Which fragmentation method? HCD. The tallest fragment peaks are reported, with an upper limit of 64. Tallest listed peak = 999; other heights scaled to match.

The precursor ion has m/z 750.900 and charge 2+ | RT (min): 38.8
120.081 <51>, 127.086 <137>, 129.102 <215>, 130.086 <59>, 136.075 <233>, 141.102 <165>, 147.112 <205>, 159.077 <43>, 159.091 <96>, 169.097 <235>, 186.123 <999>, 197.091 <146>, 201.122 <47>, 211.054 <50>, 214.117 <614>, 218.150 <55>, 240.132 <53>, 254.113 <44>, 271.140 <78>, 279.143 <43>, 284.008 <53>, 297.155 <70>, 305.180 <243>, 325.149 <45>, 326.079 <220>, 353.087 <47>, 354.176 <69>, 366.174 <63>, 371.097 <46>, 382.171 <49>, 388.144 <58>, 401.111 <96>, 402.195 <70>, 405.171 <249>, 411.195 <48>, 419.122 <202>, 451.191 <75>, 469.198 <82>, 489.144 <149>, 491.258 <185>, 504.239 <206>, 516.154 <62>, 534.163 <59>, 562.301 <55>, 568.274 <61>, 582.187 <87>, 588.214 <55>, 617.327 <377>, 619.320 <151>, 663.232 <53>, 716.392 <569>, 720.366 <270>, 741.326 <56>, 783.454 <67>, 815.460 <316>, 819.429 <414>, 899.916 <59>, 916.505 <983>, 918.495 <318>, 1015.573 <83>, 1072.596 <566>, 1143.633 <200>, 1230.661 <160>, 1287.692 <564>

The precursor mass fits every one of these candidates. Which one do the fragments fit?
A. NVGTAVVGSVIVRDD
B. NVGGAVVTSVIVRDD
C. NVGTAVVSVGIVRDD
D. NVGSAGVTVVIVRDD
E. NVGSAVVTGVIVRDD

D fits best.

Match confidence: 99%
Peak identities:
  186.123 a2
  916.505 y8
  214.117 b2
  716.392 y6
  1072.596 y10
  1287.692 y13
  617.327 y5
  815.460 y7
  405.171 y3
  504.239 y4
  1143.633 y11
  1230.661 y12
  197.091 b2-NH3
  1015.573 y9
  469.198 b6-NH3
  271.140 b3
  568.274 b7-NH3
  388.144 y3-NH3
  411.195 b5-H2O
  201.122 internal VT
  254.113 b3-NH3
  159.077 internal SA